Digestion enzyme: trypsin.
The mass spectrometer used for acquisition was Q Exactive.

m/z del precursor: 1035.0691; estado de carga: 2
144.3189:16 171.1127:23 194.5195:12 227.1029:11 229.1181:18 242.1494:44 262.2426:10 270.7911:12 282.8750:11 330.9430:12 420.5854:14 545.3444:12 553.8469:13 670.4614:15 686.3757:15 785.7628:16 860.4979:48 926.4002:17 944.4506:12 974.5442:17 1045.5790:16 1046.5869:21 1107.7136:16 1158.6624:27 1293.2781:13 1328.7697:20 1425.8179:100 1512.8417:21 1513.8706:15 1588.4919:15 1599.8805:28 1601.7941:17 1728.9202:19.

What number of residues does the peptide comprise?
It has 21 residues.

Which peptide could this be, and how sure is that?
VAAVESSPGIIANPFATGIVR
Confidence in the match: secure, 99%

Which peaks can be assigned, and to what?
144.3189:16 [?] 171.1127:23 [b2] 194.5195:12 [?] 227.1029:11 [?] 229.1181:18 [internal-VE] 242.1494:44 [b3] 262.2426:10 [?] 270.7911:12 [?] 282.8750:11 [?] 330.9430:12 [?] 420.5854:14 [?] 545.3444:12 [y5] 553.8469:13 [?] 670.4614:15 [?] 686.3757:15 [?] 785.7628:16 [?] 860.4979:48 [y8] 926.4002:17 [?] 944.4506:12 [?] 974.5442:17 [y9] 1045.5790:16 [y10] 1046.5869:21 [?] 1107.7136:16 [?] 1158.6624:27 [y11] 1293.2781:13 [?] 1328.7697:20 [y13] 1425.8179:100 [y14] 1512.8417:21 [y15] 1513.8706:15 [?] 1588.4919:15 [?] 1599.8805:28 [y16] 1601.7941:17 [?] 1728.9202:19 [y17].